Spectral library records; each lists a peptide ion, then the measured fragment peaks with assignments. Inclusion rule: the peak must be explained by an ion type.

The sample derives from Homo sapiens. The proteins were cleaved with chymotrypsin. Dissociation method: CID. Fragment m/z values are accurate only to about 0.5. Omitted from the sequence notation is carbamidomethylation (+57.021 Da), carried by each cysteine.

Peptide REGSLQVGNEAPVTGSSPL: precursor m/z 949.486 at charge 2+
1141.55 = 100 (b11+)
757.44 = 78 (y8+)
1142.56 = 75 (b11+ isotope)
835.65 = 73 (b17++)
1337.67 = 68 (b13+)
1338.67 = 62 (b13+ isotope)
770.43 = 40 (b7+)
561.27 = 37 (y6+)
758.42 = 35 (y8+ isotope)
1070.54 = 28 (b10+)
1128.60 = 28 (y12+)
1669.84 = 25 (b17+)
940.81 = 25 (parent-H2O++)
828.45 = 24 (y9+)
671.36 = 20 (b6+)
1071.55 = 20 (y11+)
771.45 = 19 (b7+ isotope)
1438.70 = 19 (b14+)
1129.59 = 16 (y12+ isotope)
1439.72 = 16 (b14+ isotope)
562.27 = 15 (y6+ isotope)
829.53 = 14 (y9+ isotope)
1227.64 = 13 (y13+)
1582.76 = 12 (b16+)
1583.76 = 11 (b16+ isotope)
739.45 = 10 (y8-H2O+)
543.31 = 10 (b5+)
672.40 = 9 (b6+ isotope)
748.68 = 8 (b15++)
1228.57 = 8 (y13+ isotope)
Estimated probability: 99%

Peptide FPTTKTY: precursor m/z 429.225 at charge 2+
420.43 = 100 (parent-H2O++)
355.82 = 83 (y6++)
613.35 = 44 (y5+)
411.36 = 23 (y3+)
710.39 = 20 (y6+)
245.17 = 19 (b2+)
217.20 = 13 (a2+)
298.22 = 13 (y5-H2O++)
595.33 = 11 (y5-H2O+)
614.33 = 9 (y5+ isotope)
512.28 = 6 (y4+)
575.35 = 6 (b5+)
711.36 = 5 (y6+ isotope)
676.34 = 4 (b6+)
412.30 = 4 (y3+ isotope)
182.10 = 4 (y1+)
283.17 = 4 (y2+)
265.19 = 2 (y2-H2O+)
Estimated probability: 99%